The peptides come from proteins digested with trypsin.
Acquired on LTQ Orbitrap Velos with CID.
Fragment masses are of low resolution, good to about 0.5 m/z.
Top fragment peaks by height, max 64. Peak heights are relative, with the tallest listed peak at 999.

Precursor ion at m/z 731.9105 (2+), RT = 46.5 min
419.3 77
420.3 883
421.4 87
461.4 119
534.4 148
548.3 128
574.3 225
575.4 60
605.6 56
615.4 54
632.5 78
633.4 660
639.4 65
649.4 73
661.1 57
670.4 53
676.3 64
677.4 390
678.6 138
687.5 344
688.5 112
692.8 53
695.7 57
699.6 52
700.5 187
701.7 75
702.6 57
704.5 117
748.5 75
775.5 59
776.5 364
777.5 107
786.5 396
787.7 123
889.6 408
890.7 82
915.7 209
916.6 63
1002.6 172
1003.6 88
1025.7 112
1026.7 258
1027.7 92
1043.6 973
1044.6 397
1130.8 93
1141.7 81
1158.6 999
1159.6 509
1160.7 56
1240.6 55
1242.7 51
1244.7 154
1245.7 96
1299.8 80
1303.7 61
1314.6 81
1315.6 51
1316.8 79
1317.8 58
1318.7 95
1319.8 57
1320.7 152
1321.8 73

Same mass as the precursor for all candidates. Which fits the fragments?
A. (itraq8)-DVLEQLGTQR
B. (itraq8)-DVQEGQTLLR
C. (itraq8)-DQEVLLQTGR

Which one? C, (itraq8)-DQEVLLQTGR. How many b and y ions match? 9 for A, 4 for B and 13 for C.

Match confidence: 0.99
Annotation:
b1: 420.3
b1 M+1: 421.4
y4: 461.4
b2: 548.3
y5: 574.3
y5 M+1: 575.4
a3: 649.4
y6-NH3: 670.4
b3: 677.4
b3 M+1: 678.6
y6: 687.5
y6 M+1: 688.5
a4: 748.5
b4: 776.5
b4 M+1: 777.5
y7: 786.5
y7 M+1: 787.7
b5: 889.6
b5 M+1: 890.7
y8: 915.7
y8 M+1: 916.6
b6: 1002.6
b6 M+1: 1003.6
y9-H2O: 1025.7
y9-NH3: 1026.7
y9-NH3 M+1: 1027.7
y9: 1043.6
y9 M+1: 1044.6
b7: 1130.8